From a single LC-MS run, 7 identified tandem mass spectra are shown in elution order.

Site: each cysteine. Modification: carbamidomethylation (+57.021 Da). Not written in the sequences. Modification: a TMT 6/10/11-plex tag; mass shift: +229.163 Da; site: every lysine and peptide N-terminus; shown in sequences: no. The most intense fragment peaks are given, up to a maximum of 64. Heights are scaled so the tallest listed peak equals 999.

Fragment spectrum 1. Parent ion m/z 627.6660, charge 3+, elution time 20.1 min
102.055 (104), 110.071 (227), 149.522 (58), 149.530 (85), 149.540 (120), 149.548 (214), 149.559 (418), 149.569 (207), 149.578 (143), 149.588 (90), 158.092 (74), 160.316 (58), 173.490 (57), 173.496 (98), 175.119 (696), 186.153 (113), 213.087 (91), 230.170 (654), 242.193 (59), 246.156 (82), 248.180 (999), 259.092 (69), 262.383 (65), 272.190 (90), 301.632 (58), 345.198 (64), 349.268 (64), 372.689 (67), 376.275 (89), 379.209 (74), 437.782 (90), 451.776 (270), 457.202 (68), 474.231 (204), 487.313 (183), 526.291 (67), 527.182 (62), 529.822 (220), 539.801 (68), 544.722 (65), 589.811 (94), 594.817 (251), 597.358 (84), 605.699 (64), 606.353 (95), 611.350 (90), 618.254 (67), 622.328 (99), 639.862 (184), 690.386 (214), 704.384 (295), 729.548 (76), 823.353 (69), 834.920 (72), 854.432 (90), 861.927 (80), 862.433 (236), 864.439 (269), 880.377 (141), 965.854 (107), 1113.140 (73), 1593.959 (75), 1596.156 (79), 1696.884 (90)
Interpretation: SKGGNVGYGEPSDR (99%)
Molecular formula: C74[13C]8H131N21[15N]2O27
Mass error: -1.7 ppm
Bond coverage: 7 of 13
Fragment matches:
102.055 104 immonium E
110.071 227 unassigned
149.522 58 unassigned
149.530 85 unassigned
149.540 120 unassigned
149.548 214 unassigned
149.559 418 unassigned
149.569 207 unassigned
149.578 143 unassigned
149.588 90 unassigned
158.092 74 y1-NH3
160.316 58 unassigned
173.490 57 unassigned
173.496 98 unassigned
175.119 696 y1
186.153 113 unassigned
213.087 91 unassigned
230.170 654 cleaved tag
242.193 59 unassigned
246.156 82 unassigned
248.180 999 unassigned
259.092 69 unassigned
262.383 65 unassigned
272.190 90 unassigned
301.632 58 unassigned
345.198 64 unassigned
349.268 64 unassigned
372.689 67 unassigned
376.275 89 unassigned
379.209 74 unassigned
437.782 90 unassigned
451.776 270 b5++
457.202 68 y4-NH3
474.231 204 y4
487.313 183 unassigned
526.291 67 unassigned
527.182 62 unassigned
529.822 220 b7++
539.801 68 unassigned
544.722 65 unassigned
589.811 94 unassigned
594.817 251 unassigned
597.358 84 unassigned
605.699 64 unassigned
606.353 95 unassigned
611.350 90 b8++
618.254 67 unassigned
622.328 99 unassigned
639.862 184 b9++
690.386 214 unassigned
704.384 295 b10++
729.548 76 unassigned
823.353 69 y7
834.920 72 unassigned
854.432 90 unassigned
861.927 80 unassigned
862.433 236 unassigned
864.439 269 unassigned
880.377 141 y8
965.854 107 unassigned
1113.140 73 unassigned
1593.959 75 unassigned
1596.156 79 unassigned
1696.884 90 unassigned

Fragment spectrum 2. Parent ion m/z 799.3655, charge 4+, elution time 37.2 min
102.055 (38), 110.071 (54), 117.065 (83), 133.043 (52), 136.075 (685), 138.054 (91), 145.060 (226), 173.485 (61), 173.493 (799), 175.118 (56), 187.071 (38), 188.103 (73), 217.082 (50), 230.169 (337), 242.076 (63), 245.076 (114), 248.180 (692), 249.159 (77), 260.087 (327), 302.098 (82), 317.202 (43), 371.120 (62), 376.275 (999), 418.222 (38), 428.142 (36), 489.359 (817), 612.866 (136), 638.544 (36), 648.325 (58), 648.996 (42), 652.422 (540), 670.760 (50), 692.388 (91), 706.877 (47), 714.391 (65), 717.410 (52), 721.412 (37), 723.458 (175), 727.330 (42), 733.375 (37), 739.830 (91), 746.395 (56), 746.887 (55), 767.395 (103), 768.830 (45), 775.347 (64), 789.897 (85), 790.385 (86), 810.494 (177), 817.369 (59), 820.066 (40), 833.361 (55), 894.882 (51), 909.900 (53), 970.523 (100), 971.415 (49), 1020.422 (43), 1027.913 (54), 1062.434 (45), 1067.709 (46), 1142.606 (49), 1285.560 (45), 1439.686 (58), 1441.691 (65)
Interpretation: SGDEGEYTCTASNEHGQATCSAYLK (90%)
Molecular formula: C126[13C]8H206N34[15N]2O50S2
Mass error: -0.2 ppm
Bond coverage: 9 of 24
Fragment matches:
102.055 38 immonium E
110.071 54 immonium H
117.065 83 unassigned
133.043 52 immonium C(cam)
136.075 685 immonium Y
138.054 91 unassigned
145.060 226 unassigned
173.485 61 unassigned
173.493 799 unassigned
175.118 56 unassigned
187.071 38 int. EG
188.103 73 unassigned
217.082 50 int. DE-CO
230.169 337 cleaved tag
242.076 63 unassigned
245.076 114 int. DE
248.180 692 unassigned
249.159 77 unassigned
260.087 327 unassigned
302.098 82 int. GDE
317.202 43 b1
371.120 62 unassigned
376.275 999 y1
418.222 38 unassigned
428.142 36 unassigned
489.359 817 y2
612.866 136 unassigned
638.544 36 unassigned
648.325 58 unassigned
648.996 42 unassigned
652.422 540 y3
670.760 50 unassigned
692.388 91 unassigned
706.877 47 unassigned
714.391 65 unassigned
717.410 52 unassigned
721.412 37 unassigned
723.458 175 y4
727.330 42 unassigned
733.375 37 unassigned
739.830 91 unassigned
746.395 56 unassigned
746.887 55 unassigned
767.395 103 unassigned
768.830 45 unassigned
775.347 64 unassigned
789.897 85 unassigned
790.385 86 unassigned
810.494 177 y5
817.369 59 unassigned
820.066 40 unassigned
833.361 55 unassigned
894.882 51 unassigned
909.900 53 unassigned
970.523 100 y6
971.415 49 unassigned
1020.422 43 unassigned
1027.913 54 unassigned
1062.434 45 b18++
1067.709 46 unassigned
1142.606 49 y8
1285.560 45 unassigned
1439.686 58 unassigned
1441.691 65 unassigned

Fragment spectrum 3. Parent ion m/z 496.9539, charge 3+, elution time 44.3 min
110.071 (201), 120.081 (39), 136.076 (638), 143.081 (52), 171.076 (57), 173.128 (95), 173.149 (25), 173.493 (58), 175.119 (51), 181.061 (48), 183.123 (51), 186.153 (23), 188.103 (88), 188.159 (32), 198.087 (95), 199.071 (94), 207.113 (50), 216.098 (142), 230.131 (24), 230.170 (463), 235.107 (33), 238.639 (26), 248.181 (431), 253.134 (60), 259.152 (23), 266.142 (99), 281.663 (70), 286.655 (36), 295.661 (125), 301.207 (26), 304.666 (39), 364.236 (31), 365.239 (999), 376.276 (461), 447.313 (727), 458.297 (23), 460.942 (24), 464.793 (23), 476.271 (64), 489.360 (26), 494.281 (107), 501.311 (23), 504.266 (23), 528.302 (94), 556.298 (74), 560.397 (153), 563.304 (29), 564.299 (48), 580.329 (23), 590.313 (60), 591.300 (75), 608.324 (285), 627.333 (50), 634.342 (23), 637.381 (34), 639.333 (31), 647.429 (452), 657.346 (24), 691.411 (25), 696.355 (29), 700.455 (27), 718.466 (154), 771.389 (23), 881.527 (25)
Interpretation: NTYYASIAK (99%)
Molecular formula: C63[13C]8H111N13[15N]2O19
Mass error: +0.6 ppm
Bond coverage: 6 of 8
Fragment matches:
110.071 201 unassigned
120.081 39 unassigned
136.076 638 immonium Y
143.081 52 unassigned
171.076 57 unassigned
173.128 95 unassigned
173.149 25 unassigned
173.493 58 unassigned
175.119 51 unassigned
181.061 48 unassigned
183.123 51 unassigned
186.153 23 unassigned
188.103 88 unassigned
188.159 32 unassigned
198.087 95 unassigned
199.071 94 unassigned
207.113 50 int. YA-CO
216.098 142 unassigned
230.131 24 unassigned
230.170 463 cleaved tag
235.107 33 int. YA
238.639 26 unassigned
248.181 431 unassigned
253.134 60 unassigned
259.152 23 unassigned
266.142 99 unassigned
281.663 70 unassigned
286.655 36 unassigned
295.661 125 unassigned
301.207 26 unassigned
304.666 39 unassigned
364.236 31 unassigned
365.239 999 unassigned
376.276 461 y1
447.313 727 y2
458.297 23 unassigned
460.942 24 unassigned
464.793 23 unassigned
476.271 64 unassigned
489.360 26 unassigned
494.281 107 unassigned
501.311 23 unassigned
504.266 23 unassigned
528.302 94 unassigned
556.298 74 unassigned
560.397 153 y3
563.304 29 unassigned
564.299 48 unassigned
580.329 23 a3
590.313 60 b3-H2O
591.300 75 b3-NH3
608.324 285 b3
627.333 50 unassigned
634.342 23 unassigned
637.381 34 unassigned
639.333 31 unassigned
647.429 452 y4
657.346 24 unassigned
691.411 25 unassigned
696.355 29 unassigned
700.455 27 y5-H2O
718.466 154 y5
771.389 23 b4
881.527 25 y6

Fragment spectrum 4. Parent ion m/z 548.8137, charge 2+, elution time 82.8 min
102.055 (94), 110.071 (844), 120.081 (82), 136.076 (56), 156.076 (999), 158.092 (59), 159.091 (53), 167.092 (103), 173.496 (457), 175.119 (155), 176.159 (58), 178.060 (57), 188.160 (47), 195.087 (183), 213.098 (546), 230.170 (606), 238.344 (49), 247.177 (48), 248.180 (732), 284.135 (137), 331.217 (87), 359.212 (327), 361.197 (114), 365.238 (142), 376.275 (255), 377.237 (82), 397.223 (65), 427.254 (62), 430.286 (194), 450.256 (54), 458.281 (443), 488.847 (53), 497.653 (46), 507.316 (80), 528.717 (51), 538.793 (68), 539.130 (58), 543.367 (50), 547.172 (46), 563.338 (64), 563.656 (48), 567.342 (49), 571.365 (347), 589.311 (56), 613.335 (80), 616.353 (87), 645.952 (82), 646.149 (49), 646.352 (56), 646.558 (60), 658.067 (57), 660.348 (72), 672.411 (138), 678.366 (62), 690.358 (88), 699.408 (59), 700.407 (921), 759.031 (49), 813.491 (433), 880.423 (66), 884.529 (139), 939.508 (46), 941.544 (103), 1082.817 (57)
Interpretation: EVLELAGH (99%)
Molecular formula: C46[13C]4H82N11[15N]O15
Mass error: +0.1 ppm
Bond coverage: 7 of 7
Fragment matches:
102.055 94 immonium E
110.071 844 immonium H
120.081 82 unassigned
136.076 56 unassigned
156.076 999 y1
158.092 59 unassigned
159.091 53 unassigned
167.092 103 unassigned
173.496 457 unassigned
175.119 155 unassigned
176.159 58 unassigned
178.060 57 unassigned
188.160 47 unassigned
195.087 183 y2-H2O
213.098 546 y2
230.170 606 cleaved tag
238.344 49 unassigned
247.177 48 unassigned
248.180 732 unassigned
284.135 137 y3
331.217 87 a1
359.212 327 b1
361.197 114 unassigned
365.238 142 unassigned
376.275 255 unassigned
377.237 82 unassigned
397.223 65 y4
427.254 62 int. LELA
430.286 194 a2
450.256 54 unassigned
458.281 443 b2
488.847 53 unassigned
497.653 46 unassigned
507.316 80 unassigned
528.717 51 unassigned
538.793 68 unassigned
539.130 58 unassigned
543.367 50 a3
547.172 46 unassigned
563.338 64 unassigned
563.656 48 unassigned
567.342 49 unassigned
571.365 347 b3
589.311 56 unassigned
613.335 80 unassigned
616.353 87 unassigned
645.952 82 unassigned
646.149 49 unassigned
646.352 56 unassigned
646.558 60 unassigned
658.067 57 unassigned
660.348 72 unassigned
672.411 138 a4
678.366 62 unassigned
690.358 88 unassigned
699.408 59 unassigned
700.407 921 b4
759.031 49 unassigned
813.491 433 b5
880.423 66 unassigned
884.529 139 b6
939.508 46 unassigned
941.544 103 b7
1082.817 57 unassigned

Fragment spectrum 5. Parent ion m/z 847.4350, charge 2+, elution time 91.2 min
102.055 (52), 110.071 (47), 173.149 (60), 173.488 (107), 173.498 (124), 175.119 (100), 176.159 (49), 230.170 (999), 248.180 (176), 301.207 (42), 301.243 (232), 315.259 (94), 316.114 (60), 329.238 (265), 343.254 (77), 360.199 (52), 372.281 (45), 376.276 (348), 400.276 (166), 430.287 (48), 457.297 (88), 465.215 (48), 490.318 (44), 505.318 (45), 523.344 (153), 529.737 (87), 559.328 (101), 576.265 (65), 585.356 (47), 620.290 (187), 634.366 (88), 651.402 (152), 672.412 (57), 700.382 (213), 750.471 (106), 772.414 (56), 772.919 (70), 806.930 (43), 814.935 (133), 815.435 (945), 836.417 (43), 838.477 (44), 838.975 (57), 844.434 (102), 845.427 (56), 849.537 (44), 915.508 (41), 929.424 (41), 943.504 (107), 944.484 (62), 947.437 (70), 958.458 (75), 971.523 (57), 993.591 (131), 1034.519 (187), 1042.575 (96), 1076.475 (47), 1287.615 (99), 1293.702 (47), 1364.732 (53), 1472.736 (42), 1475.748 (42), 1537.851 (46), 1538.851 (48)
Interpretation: ISEISM(+15.99)EVAEQGR (90%)
Molecular formula: C67[13C]4H121N18[15N]O26S
Mass error: -0.1 ppm
Bond coverage: 6 of 12
Fragment matches:
102.055 52 immonium E
110.071 47 unassigned
173.149 60 unassigned
173.488 107 unassigned
173.498 124 unassigned
175.119 100 y1
176.159 49 unassigned
230.170 999 cleaved tag
248.180 176 unassigned
301.207 42 unassigned
301.243 232 unassigned
315.259 94 a1
316.114 60 unassigned
329.238 265 unassigned
343.254 77 b1
360.199 52 y3
372.281 45 unassigned
376.276 348 unassigned
400.276 166 unassigned
430.287 48 b2
457.297 88 unassigned
465.215 48 unassigned
490.318 44 unassigned
505.318 45 unassigned
523.344 153 unassigned
529.737 87 unassigned
559.328 101 b3
576.265 65 unassigned
585.356 47 unassigned
620.290 187 unassigned
634.366 88 unassigned
651.402 152 unassigned
672.412 57 b4
700.382 213 unassigned
750.471 106 unassigned
772.414 56 unassigned
772.919 70 unassigned
806.930 43 unassigned
814.935 133 unassigned
815.435 945 p-CH4SO++
836.417 43 unassigned
838.477 44 unassigned
838.975 57 unassigned
844.434 102 unassigned
845.427 56 unassigned
849.537 44 unassigned
915.508 41 unassigned
929.424 41 unassigned
943.504 107 unassigned
944.484 62 unassigned
947.437 70 unassigned
958.458 75 y9-CH4SO
971.523 57 b7-CH4SO
993.591 131 unassigned
1034.519 187 unassigned
1042.575 96 unassigned
1076.475 47 unassigned
1287.615 99 y12-CH4SO
1293.702 47 unassigned
1364.732 53 unassigned
1472.736 42 unassigned
1475.748 42 unassigned
1537.851 46 unassigned
1538.851 48 unassigned

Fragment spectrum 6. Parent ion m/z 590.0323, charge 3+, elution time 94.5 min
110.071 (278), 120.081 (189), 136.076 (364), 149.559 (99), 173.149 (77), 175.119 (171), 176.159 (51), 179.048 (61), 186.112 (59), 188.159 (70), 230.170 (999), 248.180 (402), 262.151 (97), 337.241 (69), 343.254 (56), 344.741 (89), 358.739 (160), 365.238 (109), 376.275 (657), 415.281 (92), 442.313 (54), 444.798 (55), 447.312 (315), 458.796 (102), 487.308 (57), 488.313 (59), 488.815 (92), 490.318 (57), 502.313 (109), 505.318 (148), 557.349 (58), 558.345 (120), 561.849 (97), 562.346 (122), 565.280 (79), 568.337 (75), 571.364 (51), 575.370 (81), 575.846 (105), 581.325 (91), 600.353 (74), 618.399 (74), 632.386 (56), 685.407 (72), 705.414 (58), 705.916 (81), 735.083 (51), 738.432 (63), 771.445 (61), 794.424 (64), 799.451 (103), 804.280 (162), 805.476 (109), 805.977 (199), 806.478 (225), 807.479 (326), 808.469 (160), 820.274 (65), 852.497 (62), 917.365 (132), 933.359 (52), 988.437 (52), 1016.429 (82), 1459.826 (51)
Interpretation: KELSSFIEK (99%)
Molecular formula: C73[13C]12H141N14[15N]3O22
Mass error: -0.0 ppm
Bond coverage: 7 of 8
Fragment matches:
110.071 278 unassigned
120.081 189 immonium F
136.076 364 unassigned
149.559 99 unassigned
173.149 77 unassigned
175.119 171 unassigned
176.159 51 unassigned
179.048 61 unassigned
186.112 59 unassigned
188.159 70 unassigned
230.170 999 cleaved tag
248.180 402 unassigned
262.151 97 unassigned
337.241 69 unassigned
343.254 56 unassigned
344.741 89 unassigned
358.739 160 b2++
365.238 109 unassigned
376.275 657 y1
415.281 92 b3++
442.313 54 unassigned
444.798 55 unassigned
447.312 315 unassigned
458.796 102 b4++
487.308 57 y2-H2O
488.313 59 unassigned
488.815 92 unassigned
490.318 57 unassigned
502.313 109 b5++
505.318 148 y2
557.349 58 unassigned
558.345 120 unassigned
561.849 97 unassigned
562.346 122 unassigned
565.280 79 unassigned
568.337 75 unassigned
571.364 51 unassigned
575.370 81 unassigned
575.846 105 b6++
581.325 91 unassigned
600.353 74 unassigned
618.399 74 y3
632.386 56 b7++
685.407 72 unassigned
705.414 58 unassigned
705.916 81 unassigned
735.083 51 unassigned
738.432 63 unassigned
771.445 61 unassigned
794.424 64 unassigned
799.451 103 unassigned
804.280 162 unassigned
805.476 109 unassigned
805.977 199 unassigned
806.478 225 unassigned
807.479 326 unassigned
808.469 160 unassigned
820.274 65 unassigned
852.497 62 y5
917.365 132 unassigned
933.359 52 unassigned
988.437 52 unassigned
1016.429 82 unassigned
1459.826 51 unassigned

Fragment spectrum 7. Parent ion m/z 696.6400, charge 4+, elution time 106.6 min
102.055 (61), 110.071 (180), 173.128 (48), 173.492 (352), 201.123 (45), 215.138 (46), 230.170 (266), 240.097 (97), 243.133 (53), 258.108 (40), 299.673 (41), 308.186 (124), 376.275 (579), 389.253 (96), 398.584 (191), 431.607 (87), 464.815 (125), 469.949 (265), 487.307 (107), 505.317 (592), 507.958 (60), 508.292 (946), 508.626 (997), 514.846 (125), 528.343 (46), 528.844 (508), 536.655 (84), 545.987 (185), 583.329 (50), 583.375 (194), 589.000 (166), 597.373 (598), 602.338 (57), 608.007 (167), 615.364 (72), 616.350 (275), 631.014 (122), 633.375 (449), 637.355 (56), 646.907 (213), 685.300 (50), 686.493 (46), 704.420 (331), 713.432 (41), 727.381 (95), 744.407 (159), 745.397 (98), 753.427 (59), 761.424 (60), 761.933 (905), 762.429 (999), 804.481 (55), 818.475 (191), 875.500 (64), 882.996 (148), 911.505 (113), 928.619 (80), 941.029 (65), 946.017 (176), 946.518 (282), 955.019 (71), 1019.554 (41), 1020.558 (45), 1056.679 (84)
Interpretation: VKLEQHVDDLEGSLEQEK (99%)
Molecular formula: C113[13C]12H206N27[15N]3O40
Mass error: -0.4 ppm
Bond coverage: 14 of 17
Fragment matches:
102.055 61 immonium E
110.071 180 immonium H
173.128 48 int. SL-CO
173.492 352 unassigned
201.123 45 int. SL
215.138 46 int. LE-CO
230.170 266 cleaved tag
240.097 97 int. EQ-H2O
243.133 53 int. LE
258.108 40 int. EQ
299.673 41 unassigned
308.186 124 y3-H2O++
376.275 579 y1
389.253 96 unassigned
398.584 191 b6+++
431.607 87 b7+++
464.815 125 b4++
469.949 265 b8+++
487.307 107 y2-H2O
505.317 592 y2
507.958 60 unassigned
508.292 946 b9+++
508.626 997 b9+++ 13C
514.846 125 unassigned
528.343 46 unassigned
528.844 508 b5++
536.655 84 unassigned
545.987 185 b10+++
583.329 50 unassigned
583.375 194 unassigned
589.000 166 b11+++
597.373 598 b6++
602.338 57 unassigned
608.007 167 b12+++
615.364 72 y3-H2O
616.350 275 y3-NH3
631.014 122 unassigned
633.375 449 y3
637.355 56 unassigned
646.907 213 b7++
685.300 50 unassigned
686.493 46 b2
704.420 331 b8++
713.432 41 unassigned
727.381 95 unassigned
744.407 159 y4-H2O
745.397 98 y4-NH3
753.427 59 b9-NH3++
761.424 60 unassigned
761.933 905 b9++
762.429 999 b9++ 13C
804.481 55 unassigned
818.475 191 b10++
875.500 64 y5
882.996 148 b11++
911.505 113 b12++
928.619 80 b4
941.029 65 unassigned
946.017 176 b13-H2O++
946.518 282 b13-NH3++
955.019 71 b13++
1019.554 41 y7
1020.558 45 y7 13C
1056.679 84 b5

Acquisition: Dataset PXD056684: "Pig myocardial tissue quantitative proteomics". In terms of species, the sample is from Sus scrofa domesticus. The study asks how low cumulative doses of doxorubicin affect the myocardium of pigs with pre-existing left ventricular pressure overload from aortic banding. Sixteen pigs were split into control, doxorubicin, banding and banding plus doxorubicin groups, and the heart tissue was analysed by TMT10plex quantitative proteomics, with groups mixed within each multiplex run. Sample conditions: strain: Large White; material: myocardial tissue. Digestion protease: trypsin. How were the spectra acquired? On Orbitrap Fusion, using HCD.